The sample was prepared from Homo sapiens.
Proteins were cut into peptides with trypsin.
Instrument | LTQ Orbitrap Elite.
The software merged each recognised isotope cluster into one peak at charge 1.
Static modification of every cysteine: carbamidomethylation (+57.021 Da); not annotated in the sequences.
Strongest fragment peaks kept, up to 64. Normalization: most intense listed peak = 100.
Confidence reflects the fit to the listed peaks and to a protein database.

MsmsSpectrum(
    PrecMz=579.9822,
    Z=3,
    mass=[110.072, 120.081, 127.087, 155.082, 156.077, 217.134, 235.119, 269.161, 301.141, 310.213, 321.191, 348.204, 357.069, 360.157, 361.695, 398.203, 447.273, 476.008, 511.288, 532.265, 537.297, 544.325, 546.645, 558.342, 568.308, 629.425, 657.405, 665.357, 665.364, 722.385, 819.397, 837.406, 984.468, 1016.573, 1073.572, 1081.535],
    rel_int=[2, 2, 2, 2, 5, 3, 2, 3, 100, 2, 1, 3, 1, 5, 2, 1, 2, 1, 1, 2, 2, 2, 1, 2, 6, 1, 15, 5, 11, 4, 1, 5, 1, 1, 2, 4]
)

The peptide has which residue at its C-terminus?
Histidine (H)

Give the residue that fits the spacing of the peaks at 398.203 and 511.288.
A difference of 113.085 is observed; it matches leucine or isoleucine (L/I), residue mass 113.084.

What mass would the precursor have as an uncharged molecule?
Neutral mass: 1736.925 Da; formula: (m/z − 1.00728) × 3.

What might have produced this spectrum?
IPHPLVPFDGPGLELH, 0.99

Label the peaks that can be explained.
156.077 (y(1)), 269.161 (y(2)), 398.203 (y(3)), 511.288 (y(4)), 568.308 (y(5)), 665.364 (y(6)), 722.385 (y(7)), 361.695 (y(7)(2+)), 837.406 (y(8)), 984.468 (y(9)), 1081.535 (y(10)), 348.204 (b(3)), 558.342 (b(5)), 657.405 (b(6)), 1016.573 (b(9)), 1073.572 (b(10)), 537.297 (b(10)(2+)), 819.397 (y(8)-H2O), 532.265 (y(10)-H2O(2+)), 310.213 (internal PLV), 360.157 (internal PFD), 447.273 (internal HPLV), 544.325 (internal PHPLV), 110.072 (H immonium), 120.081 (F immonium)

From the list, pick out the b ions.
b3, b5, b6, b9 and b10.

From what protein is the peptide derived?
PHD finger protein 3 (PHF3, Q92576), residues 1322 to 1337.

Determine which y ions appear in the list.
y1, y2, y3, y4, y5, y6, y7, y8, y9 and y10.